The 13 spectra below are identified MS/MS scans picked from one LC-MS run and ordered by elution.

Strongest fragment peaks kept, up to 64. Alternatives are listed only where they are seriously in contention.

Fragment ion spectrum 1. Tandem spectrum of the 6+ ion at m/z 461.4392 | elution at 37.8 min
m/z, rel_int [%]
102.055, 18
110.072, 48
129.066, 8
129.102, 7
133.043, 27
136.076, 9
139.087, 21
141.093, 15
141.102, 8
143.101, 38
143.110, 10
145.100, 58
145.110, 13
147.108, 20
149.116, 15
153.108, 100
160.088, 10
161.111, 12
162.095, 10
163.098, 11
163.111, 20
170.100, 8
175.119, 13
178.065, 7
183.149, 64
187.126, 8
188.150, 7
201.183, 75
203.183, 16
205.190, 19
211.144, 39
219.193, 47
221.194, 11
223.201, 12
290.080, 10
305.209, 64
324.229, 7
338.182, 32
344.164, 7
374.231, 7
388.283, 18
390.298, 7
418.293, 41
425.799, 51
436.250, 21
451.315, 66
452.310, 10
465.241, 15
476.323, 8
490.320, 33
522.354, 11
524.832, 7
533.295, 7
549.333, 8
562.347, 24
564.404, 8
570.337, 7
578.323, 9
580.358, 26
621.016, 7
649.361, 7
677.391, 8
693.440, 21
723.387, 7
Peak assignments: 451.315 -> y1, 305.209 -> cleaved tag, 425.799 -> b2 2+, 418.293 -> b1, 490.320 -> b3 2+, 133.043 -> Imm-C(cam), 580.358 -> y2, 562.347 -> y2-H2O, 693.440 -> y3, 102.055 -> Imm-E, 570.337 -> b4 2+, 621.016 -> b7 3+, 390.298 -> a1, 324.229 -> int. PLL
Best match: [+304.2054]-LK[+304.2054]EC[+57.0215]C[+57.0215]EK[+304.2054]PLLEK[+304.2054] (high)
Error: -7.0 ppm
Explained intensity: 29%
From protein: Albumin (ALB, P02768)

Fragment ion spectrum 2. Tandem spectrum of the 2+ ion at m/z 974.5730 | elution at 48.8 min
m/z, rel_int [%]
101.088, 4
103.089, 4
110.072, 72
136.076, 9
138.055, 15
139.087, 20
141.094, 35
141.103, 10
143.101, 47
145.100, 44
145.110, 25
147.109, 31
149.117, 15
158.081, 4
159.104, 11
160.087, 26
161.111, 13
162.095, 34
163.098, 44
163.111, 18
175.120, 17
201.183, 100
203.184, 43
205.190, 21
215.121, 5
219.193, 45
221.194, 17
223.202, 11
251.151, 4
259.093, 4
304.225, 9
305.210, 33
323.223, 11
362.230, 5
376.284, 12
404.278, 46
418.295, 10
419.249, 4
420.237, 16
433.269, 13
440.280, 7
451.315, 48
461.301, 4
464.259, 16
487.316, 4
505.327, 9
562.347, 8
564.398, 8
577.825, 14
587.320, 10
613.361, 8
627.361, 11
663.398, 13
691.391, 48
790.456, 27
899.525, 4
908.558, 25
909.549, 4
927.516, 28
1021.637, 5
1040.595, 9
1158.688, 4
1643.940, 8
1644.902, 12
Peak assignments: 110.072 -> Imm-H, 451.315 -> y1, 691.391 -> b4, 404.278 -> b1, 305.210 -> cleaved tag, 927.516 -> b6, 790.456 -> b5, 908.558 -> y6, 464.259 -> b6 2+, 577.825 -> b9 2+, 663.398 -> a4, 376.284 -> a1, 627.361 -> b10 2+, 1040.595 -> b7, 505.327 -> b2, 562.347 -> b3, 564.398 -> y2, 1021.637 -> y7, 1158.688 -> y8, 899.525 -> a6, 487.316 -> b2-H2O
Best match: [+304.2054]-VTGEVHIGGVMLK[+304.2054] (high)
Error: -6.3 ppm
Explained intensity: 36%
From protein: Fermitin family homolog 2 (FERMT2, Q96AC1)

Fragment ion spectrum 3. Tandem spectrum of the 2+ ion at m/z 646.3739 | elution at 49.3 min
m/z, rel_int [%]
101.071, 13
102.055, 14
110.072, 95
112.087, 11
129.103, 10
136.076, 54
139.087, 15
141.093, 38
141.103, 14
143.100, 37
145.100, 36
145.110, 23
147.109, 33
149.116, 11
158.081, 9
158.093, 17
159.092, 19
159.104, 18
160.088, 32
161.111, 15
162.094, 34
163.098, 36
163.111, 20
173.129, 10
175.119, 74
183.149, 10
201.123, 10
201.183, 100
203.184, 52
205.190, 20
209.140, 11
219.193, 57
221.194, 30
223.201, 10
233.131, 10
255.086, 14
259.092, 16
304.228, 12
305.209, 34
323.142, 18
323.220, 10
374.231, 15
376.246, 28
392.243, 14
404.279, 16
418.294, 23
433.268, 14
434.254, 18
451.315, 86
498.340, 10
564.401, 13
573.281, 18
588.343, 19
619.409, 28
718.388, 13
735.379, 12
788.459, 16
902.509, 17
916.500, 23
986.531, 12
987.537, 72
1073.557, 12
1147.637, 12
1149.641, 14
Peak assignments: 175.119 -> y1, 376.246 -> b1, 916.500 -> y9, 159.092 -> Imm-W, 158.093 -> y1-NH3, 433.268 -> b2, 986.531 -> b8-H2O, 112.087 -> Imm-R-NH3
Best match: [+304.2054]-AGASLWGGLR (fairly high)
Error: -1.5 ppm
Explained intensity: 12%
From protein: Integrin alpha-5 (ITGA5, P08648)

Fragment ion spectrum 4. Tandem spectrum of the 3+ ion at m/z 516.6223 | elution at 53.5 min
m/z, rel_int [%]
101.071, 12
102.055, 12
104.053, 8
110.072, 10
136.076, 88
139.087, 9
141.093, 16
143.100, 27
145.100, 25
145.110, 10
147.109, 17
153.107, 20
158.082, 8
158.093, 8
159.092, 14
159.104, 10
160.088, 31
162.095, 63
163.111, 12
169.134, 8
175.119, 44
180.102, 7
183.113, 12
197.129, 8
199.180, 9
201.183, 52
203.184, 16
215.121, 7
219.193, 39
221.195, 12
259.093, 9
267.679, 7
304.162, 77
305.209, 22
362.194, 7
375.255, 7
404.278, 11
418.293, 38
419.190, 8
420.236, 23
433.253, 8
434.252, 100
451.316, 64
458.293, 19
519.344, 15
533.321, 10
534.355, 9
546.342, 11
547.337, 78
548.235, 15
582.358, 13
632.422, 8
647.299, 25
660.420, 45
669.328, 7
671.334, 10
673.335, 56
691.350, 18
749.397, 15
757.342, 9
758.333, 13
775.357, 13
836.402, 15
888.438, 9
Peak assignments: 434.252 -> b1, 547.337 -> b2, 304.162 -> y2, 660.420 -> b3, 175.119 -> y1, 647.299 -> y5, 519.344 -> a2, 548.235 -> y4, 758.333 -> y6-NH3, 775.357 -> y6, 102.055 -> Imm-E, 101.071 -> Imm-Q, 888.438 -> y7, 757.342 -> y6-H2O, 419.190 -> y3, 158.093 -> y1-NH3, 632.422 -> a3
Best match: [+304.2054]-EILLQVEDER (high)
Error: -3.8 ppm
Explained intensity: 35%
From protein: Myosin-11 (MYH11, P35749)

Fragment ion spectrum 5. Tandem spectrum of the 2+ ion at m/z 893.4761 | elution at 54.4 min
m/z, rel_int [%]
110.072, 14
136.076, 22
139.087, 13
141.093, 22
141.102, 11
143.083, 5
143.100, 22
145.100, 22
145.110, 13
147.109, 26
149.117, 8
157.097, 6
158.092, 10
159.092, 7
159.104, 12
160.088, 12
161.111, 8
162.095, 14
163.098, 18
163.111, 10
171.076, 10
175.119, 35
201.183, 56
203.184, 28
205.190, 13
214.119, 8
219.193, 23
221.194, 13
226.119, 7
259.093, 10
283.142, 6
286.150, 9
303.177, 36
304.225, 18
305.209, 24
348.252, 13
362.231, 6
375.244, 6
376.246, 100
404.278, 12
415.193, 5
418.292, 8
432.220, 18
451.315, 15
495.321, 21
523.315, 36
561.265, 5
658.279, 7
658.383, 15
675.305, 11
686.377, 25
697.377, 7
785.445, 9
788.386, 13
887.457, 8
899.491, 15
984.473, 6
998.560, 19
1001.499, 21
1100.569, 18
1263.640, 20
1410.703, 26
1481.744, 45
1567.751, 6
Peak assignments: 376.246 -> b1, 523.315 -> b2, 303.177 -> y2, 175.119 -> y1, 1410.703 -> y11, 686.377 -> b3, 136.076 -> Imm-Y, 1001.499 -> y8, 495.321 -> a2, 1263.640 -> y10, 998.560 -> b6, 1100.569 -> y9, 432.220 -> y3, 658.383 -> a3, 899.491 -> b5, 348.252 -> a1, 788.386 -> y6, 675.305 -> y5, 158.092 -> y1-NH3, 259.093 -> int. EE, 286.150 -> y2-NH3, 785.445 -> b4, 887.457 -> y7, 214.119 -> int. VN, 658.279 -> y5-NH3, 984.473 -> y8-NH3, 415.193 -> y3-NH3, 561.265 -> y4
Best match: [+304.2054]-AFYVNVLNEEQR (high)
Error: +0.7 ppm
Explained intensity: 50%
From protein: Catalase (CAT, P04040)

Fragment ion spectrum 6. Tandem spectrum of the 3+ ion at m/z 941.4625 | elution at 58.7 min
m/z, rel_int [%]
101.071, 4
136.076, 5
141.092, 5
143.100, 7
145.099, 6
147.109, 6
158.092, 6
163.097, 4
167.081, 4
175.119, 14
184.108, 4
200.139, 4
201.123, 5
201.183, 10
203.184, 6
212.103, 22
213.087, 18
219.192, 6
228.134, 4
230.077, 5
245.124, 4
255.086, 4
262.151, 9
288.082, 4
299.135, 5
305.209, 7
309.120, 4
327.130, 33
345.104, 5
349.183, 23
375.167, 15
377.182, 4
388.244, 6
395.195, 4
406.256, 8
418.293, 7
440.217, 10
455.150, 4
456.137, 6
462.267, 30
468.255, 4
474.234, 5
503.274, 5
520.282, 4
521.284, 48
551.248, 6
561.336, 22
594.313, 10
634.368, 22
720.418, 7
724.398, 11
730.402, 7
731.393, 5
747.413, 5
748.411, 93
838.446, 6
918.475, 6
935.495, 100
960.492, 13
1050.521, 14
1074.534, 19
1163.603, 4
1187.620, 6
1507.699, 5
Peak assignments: 935.495 -> y8, 748.411 -> b4, 521.284 -> b2, 327.130 -> int. NPD, 462.267 -> y4, 349.183 -> y3, 561.336 -> y5, 634.368 -> b3, 212.103 -> int. NP, 1074.534 -> b7, 213.087 -> int. PD, 375.167 -> int. PNY, 175.119 -> y1, 1050.521 -> y9, 960.492 -> b6, 724.398 -> y6, 440.217 -> int. DLNP, 262.151 -> y2, 406.256 -> b1, 720.418 -> a4, 730.402 -> b4-H2O, 918.475 -> y8-NH3, 158.092 -> y1-NH3, 1187.620 -> b8, 838.446 -> y7, 345.104 -> int. GGDD, 136.076 -> Imm-Y, 474.234 -> int. PNYV, 731.393 -> b4-NH3, 503.274 -> b2-H2O, 201.123 -> int. LS, 230.077 -> int. DN, 1507.699 -> y14, 101.071 -> Imm-Q, 200.139 -> int. LN-CO, 1163.603 -> y10, 377.182 -> int. NYV, 184.108 -> int. NP-CO, 228.134 -> int. LN, 288.082 -> int. GDD, 245.124 -> y2-NH3, 468.255 -> y8 2+
Best match: [+304.2054]-TDLNPDNLQGGDDLDPNYVLSSR (high)
Error: -0.6 ppm
Explained intensity: 84%
From protein: Creatine kinase B-type (CKB, P12277)

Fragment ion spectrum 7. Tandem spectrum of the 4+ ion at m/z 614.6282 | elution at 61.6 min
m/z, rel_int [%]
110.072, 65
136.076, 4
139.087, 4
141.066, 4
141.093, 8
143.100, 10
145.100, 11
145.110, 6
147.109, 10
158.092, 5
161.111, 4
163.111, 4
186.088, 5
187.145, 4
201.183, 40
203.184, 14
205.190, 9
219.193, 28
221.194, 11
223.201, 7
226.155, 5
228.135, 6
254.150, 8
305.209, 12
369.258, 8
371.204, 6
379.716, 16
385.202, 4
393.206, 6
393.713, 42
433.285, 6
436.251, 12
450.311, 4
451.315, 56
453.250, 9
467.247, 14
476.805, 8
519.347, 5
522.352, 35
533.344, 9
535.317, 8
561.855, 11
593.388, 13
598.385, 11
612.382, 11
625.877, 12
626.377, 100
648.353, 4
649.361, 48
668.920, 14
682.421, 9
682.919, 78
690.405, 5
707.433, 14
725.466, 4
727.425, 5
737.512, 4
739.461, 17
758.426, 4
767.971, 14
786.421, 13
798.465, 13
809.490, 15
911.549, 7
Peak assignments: 626.377 -> b6 2+, 682.919 -> b7 2+, 451.315 -> y1, 522.352 -> y2, 739.461 -> b8 2+, 809.490 -> b10-H2O 2+, 707.433 -> y4, 767.971 -> b9 2+, 593.388 -> y3, 305.209 -> cleaved tag, 561.855 -> b5 2+, 533.344 -> b4 2+, 369.258 -> b1 2+, 476.805 -> b3 2+, 228.135 -> int. LN, 433.285 -> b2 2+, 158.092 -> int. NA-CO, 186.088 -> int. NA, 690.405 -> y4-NH3, 737.512 -> b1
Best match: [+304.2054]-K[+304.2054]QSLGELIGTLNAAK[+304.2054] (high)
Error: -4.1 ppm
Explained intensity: 44%
From protein: Triosephosphate isomerase (TPI1, P60174)
Apparently also in the isolation window: [+304.2054]-MVNHFIAEFK[+304.2054] (3+), giving 535.317 -> b2, 598.385 -> y2, 649.361 -> b3, 727.425 -> y3, 786.421 -> b4, 798.465 -> y4, 911.549 -> y5

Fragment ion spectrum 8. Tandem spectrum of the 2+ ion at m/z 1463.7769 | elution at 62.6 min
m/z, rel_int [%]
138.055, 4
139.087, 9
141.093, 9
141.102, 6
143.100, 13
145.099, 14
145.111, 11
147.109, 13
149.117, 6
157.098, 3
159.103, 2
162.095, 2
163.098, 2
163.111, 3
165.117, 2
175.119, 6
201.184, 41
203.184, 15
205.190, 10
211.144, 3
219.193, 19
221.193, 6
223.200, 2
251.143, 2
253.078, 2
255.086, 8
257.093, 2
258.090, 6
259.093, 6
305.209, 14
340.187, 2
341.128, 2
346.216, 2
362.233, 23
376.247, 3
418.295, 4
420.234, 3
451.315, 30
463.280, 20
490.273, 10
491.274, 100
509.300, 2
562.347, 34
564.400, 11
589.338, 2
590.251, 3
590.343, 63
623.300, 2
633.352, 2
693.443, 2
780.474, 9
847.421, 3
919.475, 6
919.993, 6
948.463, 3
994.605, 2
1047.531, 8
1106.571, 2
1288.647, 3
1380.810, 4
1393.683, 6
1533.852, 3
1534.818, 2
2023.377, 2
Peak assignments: 491.274 -> b2, 590.343 -> b3, 562.347 -> a3, 451.315 -> y1, 362.233 -> b1, 463.280 -> a2, 305.209 -> cleaved tag, 564.400 -> y2, 780.474 -> y4, 1047.531 -> b7, 259.093 -> int. EE, 1393.683 -> b11, 258.090 -> int. PC[+57.0215], 1533.852 -> y11, 211.144 -> int. PL, 948.463 -> b6, 847.421 -> b5, 1288.647 -> b10-H2O, 994.605 -> y6, 340.187 -> int. PLE, 693.443 -> y3
Best match: [+304.2054]-GEVPC[+57.0215]TVTSASPLEEATLSELK[+304.2054] (high)
Error: -2.5 ppm
Explained intensity: 56%
From protein: ATP synthase peripheral stalk subunit OSCP, mitochondrial (ATP5PO, P48047)

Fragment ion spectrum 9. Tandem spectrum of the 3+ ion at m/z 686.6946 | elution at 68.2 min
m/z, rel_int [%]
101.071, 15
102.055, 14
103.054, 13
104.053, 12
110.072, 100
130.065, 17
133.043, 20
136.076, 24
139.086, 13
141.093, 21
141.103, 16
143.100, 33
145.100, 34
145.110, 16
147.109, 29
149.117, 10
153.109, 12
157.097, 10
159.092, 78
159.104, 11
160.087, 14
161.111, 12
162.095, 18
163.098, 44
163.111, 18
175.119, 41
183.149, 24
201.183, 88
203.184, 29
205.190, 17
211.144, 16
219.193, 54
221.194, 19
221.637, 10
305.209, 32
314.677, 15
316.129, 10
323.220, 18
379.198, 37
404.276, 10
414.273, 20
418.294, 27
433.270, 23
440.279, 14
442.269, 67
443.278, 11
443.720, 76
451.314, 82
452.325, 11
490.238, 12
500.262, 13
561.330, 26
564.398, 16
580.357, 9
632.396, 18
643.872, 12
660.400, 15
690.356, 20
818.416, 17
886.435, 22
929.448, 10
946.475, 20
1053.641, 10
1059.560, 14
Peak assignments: 110.072 -> Imm-H, 159.092 -> Imm-W, 443.720 -> b4 2+, 442.269 -> b1, 175.119 -> y1, 379.198 -> b3 2+, 305.209 -> cleaved tag, 886.435 -> b4, 690.356 -> y5, 414.273 -> a1, 946.475 -> y7, 818.416 -> y6, 101.071 -> Imm-Q, 314.677 -> b2 2+, 1059.560 -> y8, 102.055 -> Imm-E, 500.262 -> b5 2+, 490.238 -> y3, 929.448 -> y7-NH3, 221.637 -> b1 2+
Best match: [+304.2054]-HWEEILQQSLWER (high)
Error: -0.9 ppm
Explained intensity: 40%
From protein: Dynamin-like GTPase OPA1, mitochondrial (OPA1, O60313)

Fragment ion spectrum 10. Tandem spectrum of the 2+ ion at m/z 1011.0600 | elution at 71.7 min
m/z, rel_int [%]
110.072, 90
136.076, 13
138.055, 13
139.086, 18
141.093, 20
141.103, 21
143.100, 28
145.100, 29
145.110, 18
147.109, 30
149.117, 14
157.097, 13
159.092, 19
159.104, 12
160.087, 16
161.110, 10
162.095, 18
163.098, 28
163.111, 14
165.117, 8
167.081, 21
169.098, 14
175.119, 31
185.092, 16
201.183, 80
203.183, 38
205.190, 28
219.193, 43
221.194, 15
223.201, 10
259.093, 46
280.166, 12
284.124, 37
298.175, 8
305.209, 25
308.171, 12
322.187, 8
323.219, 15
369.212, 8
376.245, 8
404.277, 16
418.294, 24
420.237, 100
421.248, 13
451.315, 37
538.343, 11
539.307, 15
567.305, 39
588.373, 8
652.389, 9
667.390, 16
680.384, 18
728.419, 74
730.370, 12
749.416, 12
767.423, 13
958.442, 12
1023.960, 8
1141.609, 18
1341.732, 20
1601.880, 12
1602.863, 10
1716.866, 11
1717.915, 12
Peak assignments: 420.237 -> b1, 110.072 -> Imm-H, 728.419 -> y6, 567.305 -> b2, 175.119 -> y1, 1341.732 -> y12, 1141.609 -> y10, 680.384 -> b3, 539.307 -> a2, 421.248 -> y3, 767.423 -> b4, 308.171 -> int. GHL, 1601.880 -> y14, 749.416 -> b4-H2O, 652.389 -> a3, 322.187 -> y2
Best match: [+304.2054]-DFISLGLQDGHLVFR (high)
Error: +0.3 ppm
Explained intensity: 34%
From protein: Basement membrane-specific heparan sulfate proteoglycan core protein (HSPG2, P98160)

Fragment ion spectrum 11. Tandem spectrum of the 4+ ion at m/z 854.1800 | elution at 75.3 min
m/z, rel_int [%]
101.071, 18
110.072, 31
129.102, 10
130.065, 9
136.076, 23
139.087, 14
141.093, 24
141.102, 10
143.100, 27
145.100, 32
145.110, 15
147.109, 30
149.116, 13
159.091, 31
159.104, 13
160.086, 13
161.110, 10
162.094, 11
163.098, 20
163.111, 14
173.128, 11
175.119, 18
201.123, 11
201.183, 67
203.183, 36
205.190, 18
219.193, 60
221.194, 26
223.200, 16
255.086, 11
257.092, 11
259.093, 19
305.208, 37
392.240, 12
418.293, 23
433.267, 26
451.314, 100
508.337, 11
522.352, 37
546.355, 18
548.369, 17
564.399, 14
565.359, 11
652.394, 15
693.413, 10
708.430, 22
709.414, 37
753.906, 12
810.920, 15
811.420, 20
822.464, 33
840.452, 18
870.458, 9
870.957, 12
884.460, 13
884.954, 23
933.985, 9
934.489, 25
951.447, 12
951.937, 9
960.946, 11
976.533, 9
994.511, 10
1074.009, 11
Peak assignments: 451.314 -> y1, 709.414 -> y4, 822.464 -> b4, 110.072 -> Imm-H, 433.267 -> b1, 546.355 -> b2, 101.071 -> Imm-Q, 840.452 -> y5, 652.394 -> y3, 951.447 -> b14-H2O 2+, 1074.009 -> b16 2+, 565.359 -> y2, 693.413 -> b3, 951.937 -> b14-NH3 2+, 976.533 -> b6
Best match: [+304.2054]-QIFEPGLGMEHC[+57.0215]DTLNVSLQMGSNK[+304.2054] (fairly high)
Error: -3.8 ppm
Explained intensity: 27%
From protein: Calponin-1 (CNN1, P51911)

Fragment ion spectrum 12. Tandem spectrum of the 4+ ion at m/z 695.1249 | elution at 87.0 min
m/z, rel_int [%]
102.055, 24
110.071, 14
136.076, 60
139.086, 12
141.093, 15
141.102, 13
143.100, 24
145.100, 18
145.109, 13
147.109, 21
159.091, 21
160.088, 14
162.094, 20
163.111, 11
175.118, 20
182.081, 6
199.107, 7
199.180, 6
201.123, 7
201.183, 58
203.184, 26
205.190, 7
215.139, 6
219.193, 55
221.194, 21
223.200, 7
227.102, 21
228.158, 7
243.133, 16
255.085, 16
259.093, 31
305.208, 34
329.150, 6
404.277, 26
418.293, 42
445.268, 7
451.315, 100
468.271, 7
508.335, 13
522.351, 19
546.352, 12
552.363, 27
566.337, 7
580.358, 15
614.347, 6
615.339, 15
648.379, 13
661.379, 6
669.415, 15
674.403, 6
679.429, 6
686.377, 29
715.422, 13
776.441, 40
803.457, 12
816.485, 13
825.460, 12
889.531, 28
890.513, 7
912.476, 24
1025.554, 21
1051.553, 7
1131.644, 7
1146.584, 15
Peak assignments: 451.315 -> y1, 136.076 -> Imm-Y, 418.293 -> b1, 776.441 -> b4, 305.208 -> cleaved tag, 889.531 -> b5, 552.363 -> y2, 102.055 -> Imm-E, 715.422 -> y3, 648.379 -> b3, 1131.644 -> b7
Best match: [+304.2054]-ITEQLIEAINNGDFEAYTK[+304.2054] (fairly high)
Error: -1.4 ppm
Explained intensity: 32%
From protein: Calcium/calmodulin-dependent protein kinase type II subunit gamma (CAMK2G, Q13555)

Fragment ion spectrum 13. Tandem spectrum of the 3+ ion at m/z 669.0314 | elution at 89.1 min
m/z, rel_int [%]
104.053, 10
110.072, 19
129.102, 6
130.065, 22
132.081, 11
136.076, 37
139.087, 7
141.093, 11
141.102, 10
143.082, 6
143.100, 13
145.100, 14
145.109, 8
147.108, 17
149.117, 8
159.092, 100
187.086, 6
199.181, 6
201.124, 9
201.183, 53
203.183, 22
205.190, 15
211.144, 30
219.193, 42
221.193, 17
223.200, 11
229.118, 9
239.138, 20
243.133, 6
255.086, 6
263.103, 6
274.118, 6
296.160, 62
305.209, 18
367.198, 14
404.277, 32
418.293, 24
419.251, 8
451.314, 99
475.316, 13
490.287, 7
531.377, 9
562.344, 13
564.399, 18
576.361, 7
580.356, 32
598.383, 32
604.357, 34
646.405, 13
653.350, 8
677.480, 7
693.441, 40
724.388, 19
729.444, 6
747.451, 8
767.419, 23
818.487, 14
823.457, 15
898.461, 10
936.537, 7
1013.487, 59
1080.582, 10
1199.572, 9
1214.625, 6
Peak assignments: 159.092 -> Imm-W, 451.314 -> y1, 1013.487 -> b6, 693.441 -> y3, 136.076 -> Imm-Y, 604.357 -> b3, 580.356 -> y2, 404.277 -> b1, 767.419 -> b4, 305.209 -> cleaved tag, 562.344 -> y2-H2O, 475.316 -> b2, 104.053 -> Imm-M, 898.461 -> b5, 1199.572 -> b7, 576.361 -> a3, 243.133 -> int. LE
Best match: [+304.2054]-VAEYMDWILEK[+304.2054] (high)
Error: -6.4 ppm
Explained intensity: 44%
From protein: Plasma kallikrein (KLKB1, P03952)

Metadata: Source organism: Homo sapiens. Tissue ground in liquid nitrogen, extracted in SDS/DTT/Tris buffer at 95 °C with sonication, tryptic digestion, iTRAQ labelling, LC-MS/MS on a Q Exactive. Experimental condition: material: uterosacral ligament connective tissue. Enzyme used for proteolysis: trypsin. Spectra were acquired on Q Exactive.